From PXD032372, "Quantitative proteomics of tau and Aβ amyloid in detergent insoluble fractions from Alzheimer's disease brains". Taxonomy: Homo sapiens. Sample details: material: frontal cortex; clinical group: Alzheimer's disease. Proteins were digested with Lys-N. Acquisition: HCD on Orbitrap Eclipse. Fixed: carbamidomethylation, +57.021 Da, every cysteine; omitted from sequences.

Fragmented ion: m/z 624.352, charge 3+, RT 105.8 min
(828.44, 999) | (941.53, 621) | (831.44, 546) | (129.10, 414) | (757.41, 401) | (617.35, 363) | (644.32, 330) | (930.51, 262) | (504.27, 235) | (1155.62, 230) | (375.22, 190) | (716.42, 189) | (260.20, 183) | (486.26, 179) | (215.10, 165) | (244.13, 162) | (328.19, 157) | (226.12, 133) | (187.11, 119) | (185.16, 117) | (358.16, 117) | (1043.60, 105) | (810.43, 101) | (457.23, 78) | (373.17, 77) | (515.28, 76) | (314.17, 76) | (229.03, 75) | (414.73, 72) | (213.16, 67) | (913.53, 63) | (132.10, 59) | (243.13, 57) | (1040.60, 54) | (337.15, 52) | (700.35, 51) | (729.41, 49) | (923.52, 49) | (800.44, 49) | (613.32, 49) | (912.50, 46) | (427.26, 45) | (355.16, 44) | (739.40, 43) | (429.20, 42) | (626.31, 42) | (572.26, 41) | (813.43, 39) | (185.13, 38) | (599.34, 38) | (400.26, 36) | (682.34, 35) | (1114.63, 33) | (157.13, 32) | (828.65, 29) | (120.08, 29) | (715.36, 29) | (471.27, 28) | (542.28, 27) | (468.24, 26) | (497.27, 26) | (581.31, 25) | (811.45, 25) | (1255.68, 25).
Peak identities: 132.10 [y1] | 157.13 [internal-LA-CO] | 185.13 [internal-LA] | 185.16 [internal-LV-CO] | 187.11 [internal-VD-CO] | 213.16 [internal-LV] | 215.10 [internal-VD] | 243.13 [internal-EL] | 244.13 [internal-DK] | 260.20 [y2] | 314.17 [internal-ELA] | 328.19 [internal-LVD] | 355.16 [internal-EDK-H2O] | 358.16 [internal-DEL] | 373.17 [internal-EDK] | 375.22 [y3] | 400.26 [b4] | 414.73 [b8 2+] | 427.26 [internal-ELAL] | 429.20 [internal-LADE] | 457.23 [internal-DVLE] | 471.27 [b9 2+] | 486.26 [y4-H2O] | 497.27 [b5-H2O] | 504.27 [y4] | 515.28 [b5] | 599.34 [y5-H2O] | 617.35 [y5] | 626.31 [b6-H2O] | 644.32 [b6] | 716.42 [y6] | 729.41 [a7] | 739.40 [b7-H2O] | 757.41 [b7] | 810.43 [b8-H2O] | 813.43 [y7-H2O] | 828.44 [b8] | 831.44 [y7] | 912.50 [y8-H2O] | 913.53 [a9] | 923.52 [b9-H2O] | 930.51 [y8] | 941.53 [b9] | 1040.60 [b10] | 1043.60 [y9] | 1114.63 [y10] | 1155.62 [b11]
Assignment: KSLADELALVDVLEDKL
ID confidence: 99%
Modifications: none; Formula: C83H143N19O29; Calculated mass: 1870.0299 Da; Matched intensity: 86%; Bonds covered: 13 of 16; Species: Homo sapiens; Precursor neutral mass: 1870.034 Da; Order taken from the database: K1-A4